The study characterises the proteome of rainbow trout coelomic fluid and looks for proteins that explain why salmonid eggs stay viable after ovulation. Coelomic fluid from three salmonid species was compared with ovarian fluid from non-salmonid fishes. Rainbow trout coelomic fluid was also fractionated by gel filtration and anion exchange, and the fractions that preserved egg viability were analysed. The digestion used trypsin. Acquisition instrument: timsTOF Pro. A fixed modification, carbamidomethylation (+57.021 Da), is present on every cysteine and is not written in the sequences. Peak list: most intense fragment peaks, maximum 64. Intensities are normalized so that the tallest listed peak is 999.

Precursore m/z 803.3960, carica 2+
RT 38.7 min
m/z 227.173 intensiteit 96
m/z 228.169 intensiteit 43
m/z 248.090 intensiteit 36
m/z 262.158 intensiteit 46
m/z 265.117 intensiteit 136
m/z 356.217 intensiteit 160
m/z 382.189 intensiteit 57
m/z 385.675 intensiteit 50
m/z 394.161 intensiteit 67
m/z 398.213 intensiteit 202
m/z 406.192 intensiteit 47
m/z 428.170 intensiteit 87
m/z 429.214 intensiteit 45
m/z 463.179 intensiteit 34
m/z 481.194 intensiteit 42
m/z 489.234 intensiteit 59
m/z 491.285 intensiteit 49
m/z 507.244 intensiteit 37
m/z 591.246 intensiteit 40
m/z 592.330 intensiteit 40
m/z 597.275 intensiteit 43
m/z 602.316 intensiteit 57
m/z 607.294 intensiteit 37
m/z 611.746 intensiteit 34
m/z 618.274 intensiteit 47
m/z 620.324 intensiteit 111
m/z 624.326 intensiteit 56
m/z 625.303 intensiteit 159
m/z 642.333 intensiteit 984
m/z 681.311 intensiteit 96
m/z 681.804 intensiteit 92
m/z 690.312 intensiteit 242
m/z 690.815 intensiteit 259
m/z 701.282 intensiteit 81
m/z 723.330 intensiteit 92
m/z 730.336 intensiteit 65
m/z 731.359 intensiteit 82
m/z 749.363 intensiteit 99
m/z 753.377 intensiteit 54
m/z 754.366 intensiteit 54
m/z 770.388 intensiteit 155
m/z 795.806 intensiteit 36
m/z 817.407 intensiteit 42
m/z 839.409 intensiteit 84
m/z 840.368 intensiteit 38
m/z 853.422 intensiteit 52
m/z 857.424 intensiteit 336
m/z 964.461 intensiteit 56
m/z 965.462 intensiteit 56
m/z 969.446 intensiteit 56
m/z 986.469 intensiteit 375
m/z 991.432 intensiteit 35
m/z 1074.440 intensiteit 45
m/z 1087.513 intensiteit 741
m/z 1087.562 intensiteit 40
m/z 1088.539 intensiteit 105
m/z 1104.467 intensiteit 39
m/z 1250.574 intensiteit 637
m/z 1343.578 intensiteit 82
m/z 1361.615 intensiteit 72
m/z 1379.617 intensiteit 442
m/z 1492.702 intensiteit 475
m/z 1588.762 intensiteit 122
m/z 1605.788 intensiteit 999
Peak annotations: precursor = 1605.788, y_5 = 642.333, y_9 = 1087.513, y_10 = 1250.574, y_12 = 1492.702, y_11 = 1379.617, y_8 = 986.469, y_7 = 857.424, y_11^2+ 13C = 690.815, y_11^2+ = 690.312, y_3 = 398.213, b_3 = 356.217, y_5-17 = 625.303, y_6 = 770.388, int YT = 265.117, b_5 = 620.324, b_6 = 749.363, y_11-18^2+ = 681.311, b_2 = 227.173, y_11-17^2+ = 681.804, y_7-18 = 839.409, b_6-18 = 731.359, y_11-18 = 1361.615, int EYT = 394.161, b_12^2+ = 730.336, b_5-18 = 602.316, b_8 13C = 965.462, y_8-17 = 969.446, b_8 = 964.461, y_7^2+ = 429.214, int YTES = 481.194, a_5 = 592.330, int LEYT = 507.244
Match: LLEYTESQPFHNK - 99%
Mods: none
Elemental formula: C73H108N18O23
Monoisotopic mass: 1604.7835 Da
Explained intensity: 82%
Cleavages seen: 10 of 12
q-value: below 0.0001
Neutral mass: 1604.777 Da